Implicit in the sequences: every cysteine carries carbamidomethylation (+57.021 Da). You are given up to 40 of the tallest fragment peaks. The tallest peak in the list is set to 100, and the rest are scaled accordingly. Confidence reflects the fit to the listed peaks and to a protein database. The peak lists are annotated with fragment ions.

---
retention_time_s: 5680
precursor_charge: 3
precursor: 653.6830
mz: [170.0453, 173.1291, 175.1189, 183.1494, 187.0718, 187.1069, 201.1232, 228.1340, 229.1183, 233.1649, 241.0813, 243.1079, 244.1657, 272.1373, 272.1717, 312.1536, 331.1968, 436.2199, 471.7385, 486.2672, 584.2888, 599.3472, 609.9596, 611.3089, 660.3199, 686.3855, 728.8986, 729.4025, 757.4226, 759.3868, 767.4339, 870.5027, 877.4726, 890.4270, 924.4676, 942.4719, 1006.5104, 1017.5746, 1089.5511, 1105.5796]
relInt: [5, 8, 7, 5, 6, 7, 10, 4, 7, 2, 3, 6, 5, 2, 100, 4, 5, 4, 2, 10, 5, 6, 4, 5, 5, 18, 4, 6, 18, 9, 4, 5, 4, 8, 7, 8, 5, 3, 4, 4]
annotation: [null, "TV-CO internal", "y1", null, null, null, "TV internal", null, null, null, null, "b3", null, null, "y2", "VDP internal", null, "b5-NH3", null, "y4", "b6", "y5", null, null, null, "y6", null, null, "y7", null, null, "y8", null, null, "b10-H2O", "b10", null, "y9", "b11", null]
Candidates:
1. AGNPIMSTVAFLASIVDPR - near certain
Elemental formula: C87H143N23O26S | Calculated mass: 1958.0295 Da | Precursor error: -1.2 ppm | Matched intensity: 67% | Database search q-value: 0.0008 | Species: Psylliodes chrysocephalus

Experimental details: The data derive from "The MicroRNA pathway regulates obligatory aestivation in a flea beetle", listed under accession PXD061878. The sample was taken from Psylliodes chrysocephalus. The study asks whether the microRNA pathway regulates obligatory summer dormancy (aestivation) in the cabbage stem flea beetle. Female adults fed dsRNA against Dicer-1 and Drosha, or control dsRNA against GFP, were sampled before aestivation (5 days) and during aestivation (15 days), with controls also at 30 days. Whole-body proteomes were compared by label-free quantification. Experimental condition: material: whole body, adult females (pool of 4). Protein digestion was performed with trypsin. Recorded with HCD fragmentation (instrument: Q Exactive).